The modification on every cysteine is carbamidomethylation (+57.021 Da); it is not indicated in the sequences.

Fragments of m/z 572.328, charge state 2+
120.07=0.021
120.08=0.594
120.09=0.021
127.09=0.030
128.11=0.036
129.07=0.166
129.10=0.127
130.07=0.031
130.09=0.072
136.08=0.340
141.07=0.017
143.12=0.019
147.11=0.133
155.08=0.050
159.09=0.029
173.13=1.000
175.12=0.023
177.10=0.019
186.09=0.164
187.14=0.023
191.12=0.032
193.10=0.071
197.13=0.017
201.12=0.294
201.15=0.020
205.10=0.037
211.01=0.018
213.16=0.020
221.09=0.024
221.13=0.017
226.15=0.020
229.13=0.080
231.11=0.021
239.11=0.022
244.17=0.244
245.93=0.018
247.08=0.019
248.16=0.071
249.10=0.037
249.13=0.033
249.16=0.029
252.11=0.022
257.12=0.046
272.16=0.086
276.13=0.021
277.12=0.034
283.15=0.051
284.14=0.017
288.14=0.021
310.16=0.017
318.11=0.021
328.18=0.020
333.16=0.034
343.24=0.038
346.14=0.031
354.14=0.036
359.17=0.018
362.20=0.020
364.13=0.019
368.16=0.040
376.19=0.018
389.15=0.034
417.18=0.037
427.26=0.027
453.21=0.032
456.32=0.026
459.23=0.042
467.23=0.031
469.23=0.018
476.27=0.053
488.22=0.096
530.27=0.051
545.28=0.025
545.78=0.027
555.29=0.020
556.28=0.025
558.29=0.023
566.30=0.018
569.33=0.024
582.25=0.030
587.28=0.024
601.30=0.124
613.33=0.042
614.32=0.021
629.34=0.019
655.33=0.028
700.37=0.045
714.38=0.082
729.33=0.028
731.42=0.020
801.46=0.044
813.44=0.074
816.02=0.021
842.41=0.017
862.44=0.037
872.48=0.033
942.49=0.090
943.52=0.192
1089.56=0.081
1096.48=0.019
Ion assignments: y(1)-H2O+ 129.10 | y(1)-NH3+ 130.09 | y(1)+ 147.11 | a(2)+ 173.13 | b(2)+ 201.12 | y(2)-H2O+ 226.15 | y(2)+ 244.17 | b(3)+ 272.16 | int(AMD) 318.11 | y(3)+ 343.24 | int(MDV) 346.14 | int(AAMD) 389.15 | int(AMDV) 417.18 | int(DVLV) 427.26 | y(4)+ 456.32 | int(MDVL) 459.23 | y(7)+ 801.46 | y(8)+ 872.48 | y(9)+ 943.52
Best candidate: TVAAMDVLVPK
How sure: near certain
Modifications: none
Molecular formula: C51H90N12O15S
Calculated mass: 1142.6369 Da
Residues whose order the peaks leave open: T1-V2, M5-V7

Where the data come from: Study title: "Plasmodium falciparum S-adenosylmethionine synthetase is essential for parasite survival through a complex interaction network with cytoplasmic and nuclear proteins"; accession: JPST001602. The sample: organism: Plasmodium falciparum; strain: NF54; extract: streptavidin pull-down of biotinylated proteins; method: nanoLC-MS/MS Orbitrap Exploris 480 DDA positive mode. The proteins had been digested by trypsin. Fragmentation by HCD.